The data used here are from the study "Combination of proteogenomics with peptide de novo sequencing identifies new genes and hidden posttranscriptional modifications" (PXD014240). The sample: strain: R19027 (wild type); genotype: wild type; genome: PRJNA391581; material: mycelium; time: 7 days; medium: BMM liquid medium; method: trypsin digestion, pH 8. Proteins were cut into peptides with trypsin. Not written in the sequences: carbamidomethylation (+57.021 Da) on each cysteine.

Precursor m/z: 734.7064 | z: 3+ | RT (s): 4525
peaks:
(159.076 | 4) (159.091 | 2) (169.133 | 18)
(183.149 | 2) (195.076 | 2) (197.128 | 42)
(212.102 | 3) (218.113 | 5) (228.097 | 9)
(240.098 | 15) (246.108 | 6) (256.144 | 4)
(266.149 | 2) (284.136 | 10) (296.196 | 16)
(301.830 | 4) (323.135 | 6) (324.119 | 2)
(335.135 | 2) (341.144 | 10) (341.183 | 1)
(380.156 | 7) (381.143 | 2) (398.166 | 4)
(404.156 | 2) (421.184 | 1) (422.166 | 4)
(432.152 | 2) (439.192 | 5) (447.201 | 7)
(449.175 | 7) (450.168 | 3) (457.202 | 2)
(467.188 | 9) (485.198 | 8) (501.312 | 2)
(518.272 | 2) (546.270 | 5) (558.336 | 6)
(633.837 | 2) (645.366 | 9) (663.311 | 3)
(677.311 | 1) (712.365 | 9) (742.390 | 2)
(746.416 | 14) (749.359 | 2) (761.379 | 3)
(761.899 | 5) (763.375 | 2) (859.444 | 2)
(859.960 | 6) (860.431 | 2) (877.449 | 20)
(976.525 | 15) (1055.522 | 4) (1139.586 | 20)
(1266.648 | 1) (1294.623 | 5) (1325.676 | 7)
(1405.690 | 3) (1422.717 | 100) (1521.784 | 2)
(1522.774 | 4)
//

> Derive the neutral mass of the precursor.
The neutral mass is 2201.097 Da, from (m/z − 1.00728) × 3.

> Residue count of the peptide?
It has 20 residues.

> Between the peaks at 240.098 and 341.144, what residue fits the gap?
The spacing of 101.046 matches threonine (T), whose residue mass is 101.048.

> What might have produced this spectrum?
[-17.0265]-QQTGSPVVPWYVMTSGPTRK, 99%

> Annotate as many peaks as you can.
ion	m/z
y4	501.312
y5	558.336
y6	645.366
y7	746.416
y9	976.525
y10	1139.586
y12	1422.717
y13	1521.784
b2	240.098
b3	341.144
b4	398.166
b5	485.198
b9	877.449
y12-NH3	1405.690
b3-H2O	323.135
b3-NH3	324.119
b4-H2O	380.156
b4-NH3	381.143
b5-H2O	467.188
b7-H2O	663.311
a2	212.102
a5	457.202
TG internal	159.076
PV-CO internal	169.133
PV internal	197.128
TGS-H2O internal	228.097
TGS internal	246.108
PW-CO internal	256.144
PW internal	284.136
PVV internal	296.196
GSPV internal	341.183
PWY internal	447.201
VPWY internal	546.270
PWYVM internal	677.311
PVVPWY internal	742.390
imm. W	159.091

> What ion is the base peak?
That's y12 at m/z 1422.717, in other words the last 12 residues (PWYVMTSGPTRK), charge 1+.

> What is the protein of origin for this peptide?
UDP-N-acetylglucosamine diphosphorylase (SMACR_12608, A0A8S9A7S6), residues 162 to 181.

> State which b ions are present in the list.
b2, b3, b4, b5 and b9.